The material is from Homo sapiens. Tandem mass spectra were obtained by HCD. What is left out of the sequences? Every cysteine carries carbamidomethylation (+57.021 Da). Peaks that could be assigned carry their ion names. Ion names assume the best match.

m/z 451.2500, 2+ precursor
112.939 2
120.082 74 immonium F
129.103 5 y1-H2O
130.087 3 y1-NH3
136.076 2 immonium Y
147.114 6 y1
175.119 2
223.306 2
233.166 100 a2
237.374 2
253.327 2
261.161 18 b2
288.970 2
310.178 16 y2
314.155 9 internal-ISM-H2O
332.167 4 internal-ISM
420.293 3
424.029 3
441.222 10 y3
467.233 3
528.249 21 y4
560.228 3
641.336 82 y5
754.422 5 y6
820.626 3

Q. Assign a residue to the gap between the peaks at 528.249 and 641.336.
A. Spacing 113.087 -> leucine or isoleucine (L/I), residue mass 113.084.

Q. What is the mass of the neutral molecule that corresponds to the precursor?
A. 900.485 Da. Working: subtract the proton mass 1.00728 from the m/z, then multiply by 2.

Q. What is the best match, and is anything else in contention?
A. FIISMYK
Chance of being right: 0.90
Other contenders: n/a